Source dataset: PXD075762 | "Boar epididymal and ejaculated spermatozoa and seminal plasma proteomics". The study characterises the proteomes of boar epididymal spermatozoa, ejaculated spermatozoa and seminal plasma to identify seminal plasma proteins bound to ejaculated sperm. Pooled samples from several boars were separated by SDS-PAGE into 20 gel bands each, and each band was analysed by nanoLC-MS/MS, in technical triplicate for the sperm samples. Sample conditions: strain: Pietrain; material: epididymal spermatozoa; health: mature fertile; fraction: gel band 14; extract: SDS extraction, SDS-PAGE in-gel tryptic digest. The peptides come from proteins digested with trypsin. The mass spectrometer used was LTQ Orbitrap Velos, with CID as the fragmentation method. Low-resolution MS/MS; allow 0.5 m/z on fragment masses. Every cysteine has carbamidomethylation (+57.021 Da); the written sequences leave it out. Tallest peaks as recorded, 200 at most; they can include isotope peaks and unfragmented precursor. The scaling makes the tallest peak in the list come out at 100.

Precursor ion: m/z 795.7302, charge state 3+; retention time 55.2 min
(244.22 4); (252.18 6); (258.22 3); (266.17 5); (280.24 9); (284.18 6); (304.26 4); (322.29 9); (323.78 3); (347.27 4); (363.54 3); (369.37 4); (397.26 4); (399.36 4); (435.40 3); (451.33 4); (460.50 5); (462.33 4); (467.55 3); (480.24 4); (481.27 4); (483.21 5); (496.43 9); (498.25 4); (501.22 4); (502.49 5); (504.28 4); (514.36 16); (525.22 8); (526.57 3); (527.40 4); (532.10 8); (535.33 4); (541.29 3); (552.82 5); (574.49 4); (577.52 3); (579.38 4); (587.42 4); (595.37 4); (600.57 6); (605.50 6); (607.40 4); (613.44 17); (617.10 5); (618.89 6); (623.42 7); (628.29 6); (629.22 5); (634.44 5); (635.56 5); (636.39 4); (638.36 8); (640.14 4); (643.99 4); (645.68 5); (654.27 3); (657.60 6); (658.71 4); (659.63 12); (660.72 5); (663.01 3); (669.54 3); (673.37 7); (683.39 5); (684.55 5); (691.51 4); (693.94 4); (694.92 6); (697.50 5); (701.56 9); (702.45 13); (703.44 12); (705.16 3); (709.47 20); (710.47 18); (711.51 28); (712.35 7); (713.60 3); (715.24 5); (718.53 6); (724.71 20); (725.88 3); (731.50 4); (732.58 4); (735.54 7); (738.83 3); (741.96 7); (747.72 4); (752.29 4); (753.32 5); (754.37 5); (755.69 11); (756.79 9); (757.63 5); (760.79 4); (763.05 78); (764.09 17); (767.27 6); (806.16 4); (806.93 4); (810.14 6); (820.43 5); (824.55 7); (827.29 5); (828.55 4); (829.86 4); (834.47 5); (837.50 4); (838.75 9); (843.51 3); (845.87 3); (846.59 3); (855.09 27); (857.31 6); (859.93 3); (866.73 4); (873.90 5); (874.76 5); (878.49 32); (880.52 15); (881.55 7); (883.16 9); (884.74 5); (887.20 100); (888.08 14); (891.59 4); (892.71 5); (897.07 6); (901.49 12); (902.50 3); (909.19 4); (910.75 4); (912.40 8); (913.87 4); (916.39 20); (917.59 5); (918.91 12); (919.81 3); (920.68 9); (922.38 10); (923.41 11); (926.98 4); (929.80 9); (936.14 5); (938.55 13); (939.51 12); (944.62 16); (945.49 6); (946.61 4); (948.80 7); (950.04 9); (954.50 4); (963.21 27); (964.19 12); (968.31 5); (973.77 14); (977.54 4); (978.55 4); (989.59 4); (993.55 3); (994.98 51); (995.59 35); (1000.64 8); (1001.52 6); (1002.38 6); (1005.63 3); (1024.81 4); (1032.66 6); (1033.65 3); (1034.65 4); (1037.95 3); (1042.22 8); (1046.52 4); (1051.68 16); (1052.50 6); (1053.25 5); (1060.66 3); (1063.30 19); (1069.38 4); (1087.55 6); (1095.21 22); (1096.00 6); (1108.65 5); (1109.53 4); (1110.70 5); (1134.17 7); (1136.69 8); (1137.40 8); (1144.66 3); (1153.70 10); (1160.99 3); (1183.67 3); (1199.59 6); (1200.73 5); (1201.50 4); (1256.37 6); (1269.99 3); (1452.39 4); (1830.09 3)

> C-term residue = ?
R (arginine).

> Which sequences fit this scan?
VPSITDPTFIDQAVKAHNEM(ox)R
Match probability: 0.99

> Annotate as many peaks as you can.
  887.20 y15++
  763.05 y20+++
  994.98 y17++
  1095.21 y19++
  613.44 b6
  944.62 y16++
  1051.68 y18++
  702.45 y5
  901.49 y7
  838.75 y14++
  701.56 y18+++
  322.29 y2
  1000.64 y8
  284.18 b3
  1199.59 y10
  1001.52 y8 M+1
  1200.73 y10 M+1
  397.26 b4
  902.50 y7 M+1

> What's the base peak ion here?
Ion y15++ is the peak at m/z 887.20: the last 15 residues (PTFIDQAVKAHNEMR), charge 2+.

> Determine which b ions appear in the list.
b3, b4 and b6.

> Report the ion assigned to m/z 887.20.
m/z 887.20 is y15++: the last 15 residues (PTFIDQAVKAHNEMR), charge 2+.